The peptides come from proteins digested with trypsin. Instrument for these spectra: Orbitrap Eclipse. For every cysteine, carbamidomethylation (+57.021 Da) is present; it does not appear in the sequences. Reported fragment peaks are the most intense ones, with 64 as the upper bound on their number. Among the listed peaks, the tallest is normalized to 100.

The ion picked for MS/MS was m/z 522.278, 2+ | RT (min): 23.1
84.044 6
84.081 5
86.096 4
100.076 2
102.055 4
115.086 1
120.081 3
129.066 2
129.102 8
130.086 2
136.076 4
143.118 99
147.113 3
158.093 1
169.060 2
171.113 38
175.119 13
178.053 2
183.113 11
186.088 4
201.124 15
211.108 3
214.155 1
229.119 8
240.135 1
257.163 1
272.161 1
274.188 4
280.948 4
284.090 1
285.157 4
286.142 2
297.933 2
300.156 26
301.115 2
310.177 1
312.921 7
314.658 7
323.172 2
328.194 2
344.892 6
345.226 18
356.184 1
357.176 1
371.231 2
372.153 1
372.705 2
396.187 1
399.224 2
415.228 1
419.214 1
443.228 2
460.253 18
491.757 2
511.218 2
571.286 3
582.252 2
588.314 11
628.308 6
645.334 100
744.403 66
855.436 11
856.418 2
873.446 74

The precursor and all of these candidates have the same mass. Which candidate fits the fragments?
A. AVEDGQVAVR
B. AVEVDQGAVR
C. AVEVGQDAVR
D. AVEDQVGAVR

Option: C; peptide: AVEVGQDAVR. For the b and y ions, the match counts are 8 for A, 11 for B, 13 for C and 8 for D.

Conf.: very strong
Assigned peaks: 645.334: y6; 143.118: a2; 873.446: y8; 744.403: y7; 171.113: b2; 300.156: b3; 345.226: y3; 460.253: y4; 201.124: int. VE-CO; 175.119: y1; 588.314: y5; 855.436: y8-H2O; 229.119: int. VE; 314.658: y6-NH3^2+; 628.308: y6-NH3; 84.044: Imm-E-H2O; 274.188: y2; 102.055: Imm-E; 186.088: int. GQ; 285.157: int. VGQ; 211.108: int. VE-H2O; 571.286: y5-NH3; 443.228: y4-NH3; 371.231: a4; 301.115: int. GQD; 399.224: b4; 856.418: y8-NH3; 372.705: y7^2+; 323.172: y6^2+; 286.142: int. EVG; 158.093: y1-NH3; 372.153: int. GQDA; 257.163: y2-NH3; 272.161: a3